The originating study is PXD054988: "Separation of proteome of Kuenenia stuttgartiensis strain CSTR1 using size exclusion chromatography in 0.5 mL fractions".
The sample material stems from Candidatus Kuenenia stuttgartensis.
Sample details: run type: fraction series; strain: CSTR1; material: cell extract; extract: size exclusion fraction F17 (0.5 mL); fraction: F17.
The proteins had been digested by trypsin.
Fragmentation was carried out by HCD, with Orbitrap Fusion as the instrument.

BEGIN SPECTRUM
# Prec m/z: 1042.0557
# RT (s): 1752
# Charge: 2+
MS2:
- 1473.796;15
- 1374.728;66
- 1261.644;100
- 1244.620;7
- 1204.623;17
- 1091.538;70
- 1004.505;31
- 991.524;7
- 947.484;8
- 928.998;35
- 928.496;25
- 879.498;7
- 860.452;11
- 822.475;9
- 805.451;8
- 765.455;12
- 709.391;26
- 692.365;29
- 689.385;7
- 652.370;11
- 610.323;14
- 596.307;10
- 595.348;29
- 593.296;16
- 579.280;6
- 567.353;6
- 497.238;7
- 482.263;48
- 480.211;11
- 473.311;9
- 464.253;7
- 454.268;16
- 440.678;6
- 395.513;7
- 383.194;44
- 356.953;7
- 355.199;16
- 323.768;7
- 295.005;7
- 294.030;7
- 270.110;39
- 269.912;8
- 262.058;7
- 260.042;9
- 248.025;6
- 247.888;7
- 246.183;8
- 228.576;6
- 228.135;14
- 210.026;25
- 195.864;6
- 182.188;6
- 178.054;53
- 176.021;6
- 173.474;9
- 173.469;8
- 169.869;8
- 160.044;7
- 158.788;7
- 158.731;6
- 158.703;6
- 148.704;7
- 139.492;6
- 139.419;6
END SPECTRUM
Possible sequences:
  LNPGDLVIGISGSGNSENIVK | confident
Mods: none
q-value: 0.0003
Organism: Kuenenia stuttgartiensis
Precursor neutral mass: 2082.097 Da
Order not fixed by the main ion series: L1-N2, P3-D5, G14-N15, S16-E17, N18-I19, V20-K21
Interpreted peaks: 1261.644 is y13, 1091.538 is y11, 1374.728 is y14, 482.263 is internal PGDLV, 383.194 is internal PGDL, 270.110 is internal PGD, 928.998 is y19 2+ M+1, 1004.505 is y10, 692.365 is b7-NH3, 595.348 is internal PGDLVI, 709.391 is b7, 928.496 is y19 2+, 1204.623 is y12, 593.296 is b6-NH3, 1473.796 is y15, 610.323 is b6, 228.135 is b2, 480.211 is b5-NH3, 860.452 is y8, 822.475 is b8, 473.311 is y4, 246.183 is y2, 947.484 is y9, 805.451 is b8-NH3, 497.238 is b5, 879.498 is b9, 689.385 is y6, 1244.620 is y13-NH3